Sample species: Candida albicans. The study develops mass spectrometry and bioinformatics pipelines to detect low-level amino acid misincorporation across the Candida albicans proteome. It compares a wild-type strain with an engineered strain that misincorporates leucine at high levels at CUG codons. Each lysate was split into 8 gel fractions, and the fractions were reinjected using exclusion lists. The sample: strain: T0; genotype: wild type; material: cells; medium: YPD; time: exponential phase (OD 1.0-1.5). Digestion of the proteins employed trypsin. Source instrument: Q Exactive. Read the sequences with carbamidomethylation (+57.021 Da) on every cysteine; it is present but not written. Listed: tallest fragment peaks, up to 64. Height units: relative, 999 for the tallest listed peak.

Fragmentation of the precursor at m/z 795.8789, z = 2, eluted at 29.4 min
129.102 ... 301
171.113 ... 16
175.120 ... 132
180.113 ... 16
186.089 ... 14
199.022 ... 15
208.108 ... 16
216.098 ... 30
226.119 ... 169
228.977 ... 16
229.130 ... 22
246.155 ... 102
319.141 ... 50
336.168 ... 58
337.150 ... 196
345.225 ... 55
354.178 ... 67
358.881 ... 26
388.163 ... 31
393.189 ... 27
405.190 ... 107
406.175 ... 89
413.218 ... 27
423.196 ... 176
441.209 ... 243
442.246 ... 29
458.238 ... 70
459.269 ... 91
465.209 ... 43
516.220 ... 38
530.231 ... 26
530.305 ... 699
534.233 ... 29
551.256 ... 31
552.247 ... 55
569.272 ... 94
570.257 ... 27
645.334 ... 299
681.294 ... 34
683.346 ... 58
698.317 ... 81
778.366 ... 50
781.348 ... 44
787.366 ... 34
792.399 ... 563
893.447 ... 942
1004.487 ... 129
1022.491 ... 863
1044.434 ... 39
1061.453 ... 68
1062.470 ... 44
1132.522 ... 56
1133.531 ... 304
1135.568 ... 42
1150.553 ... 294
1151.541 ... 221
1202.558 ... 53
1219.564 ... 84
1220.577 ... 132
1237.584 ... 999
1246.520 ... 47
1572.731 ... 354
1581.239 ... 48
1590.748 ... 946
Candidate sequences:
- [Gln->pyro-Glu]-QNKSQETFDANVAR: 99%
Modifications: cyclisation to pyroglutamate on the N-terminus
Chemical formula: C66H103N21O25
Mass error: -0.1 ppm
Intensity explained: 80%
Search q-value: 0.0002
Protein: Large ribosomal subunit protein eL13 (RPL13, O59931)
Position in protein: 102-115
Organism: Candida albicans
Observed mass: 1589.743 Da
Assigned peaks: 1237.584: y11+ | 1590.748: prec+ | 893.447: y8+ | 1022.491: y9+ | 530.305: y5+ | 792.399: y7+ | 1133.531: y10-NH3+ | 645.334: y6+ | 1150.553: y10+ | 441.209: b4+ | 337.150: b3-NH3+ | 423.196: b4-H2O+ | 175.120: y1+ | 1004.487: y9-H2O+ | 246.155: y2+ | 569.272: b5+ | 459.269: y4+ | 1219.564: y11-H2O+ | 698.317: b6+ | 458.238: internal-NKSQ | 1061.453: b9+ | 354.178: b3+ | 683.346: y12++ | 336.168: b3-H2O+ | 345.225: y3+ | 552.247: b5-NH3+ | 1246.520: b11+ | 781.348: b7-H2O+ | 465.209: b8-NH3++ | 1044.434: b9-NH3+ | 787.366: prec-NH3++ | 681.294: b6-NH3+ | 551.256: b5-H2O+ | 216.098: internal-SQ | 442.246: y4-NH3+ | 413.218: a4+ | 229.130: y2-NH3+ | 171.113: internal-VA | 186.089: internal-AN